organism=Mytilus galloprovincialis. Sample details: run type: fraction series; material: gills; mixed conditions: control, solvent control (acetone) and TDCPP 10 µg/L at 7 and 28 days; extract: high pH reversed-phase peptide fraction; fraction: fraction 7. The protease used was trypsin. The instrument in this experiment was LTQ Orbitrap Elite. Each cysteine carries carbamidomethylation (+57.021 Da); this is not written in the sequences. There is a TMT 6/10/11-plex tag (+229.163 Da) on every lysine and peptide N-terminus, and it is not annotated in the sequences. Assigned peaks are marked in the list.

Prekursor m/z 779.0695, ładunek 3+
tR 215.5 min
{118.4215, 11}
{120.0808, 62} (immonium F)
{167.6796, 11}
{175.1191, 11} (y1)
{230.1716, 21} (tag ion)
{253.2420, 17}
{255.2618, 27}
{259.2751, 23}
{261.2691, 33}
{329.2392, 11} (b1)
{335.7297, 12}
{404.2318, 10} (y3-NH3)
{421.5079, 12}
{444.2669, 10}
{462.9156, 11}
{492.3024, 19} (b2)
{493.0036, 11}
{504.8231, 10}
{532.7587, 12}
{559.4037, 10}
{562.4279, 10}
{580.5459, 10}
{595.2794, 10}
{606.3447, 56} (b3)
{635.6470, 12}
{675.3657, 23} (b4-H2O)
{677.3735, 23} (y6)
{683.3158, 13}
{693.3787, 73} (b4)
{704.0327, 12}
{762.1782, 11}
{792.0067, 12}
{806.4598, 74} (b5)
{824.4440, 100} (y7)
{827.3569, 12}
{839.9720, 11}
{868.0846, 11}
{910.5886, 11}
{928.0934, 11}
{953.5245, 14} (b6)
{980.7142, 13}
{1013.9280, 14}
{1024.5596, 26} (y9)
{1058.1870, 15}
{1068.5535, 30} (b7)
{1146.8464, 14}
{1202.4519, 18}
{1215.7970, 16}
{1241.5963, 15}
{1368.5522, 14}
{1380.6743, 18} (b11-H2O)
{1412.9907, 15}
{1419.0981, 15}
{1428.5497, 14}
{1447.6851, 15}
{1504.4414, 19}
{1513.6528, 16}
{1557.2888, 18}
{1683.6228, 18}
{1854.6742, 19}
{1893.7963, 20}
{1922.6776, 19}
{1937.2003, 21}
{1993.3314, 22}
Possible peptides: {"VYNSLFDGDASIFAGQVFR": "99%"}
Modified residues: only the fixed ones; Chemical formula: C105[13C]4H160N25[15N]O31; Precursor error: +0.8 ppm; Bond coverage: 11 of 18; Species: Mytilus galloprovincialis; Order taken from the database: G8-A10, S11-I12, A14-F18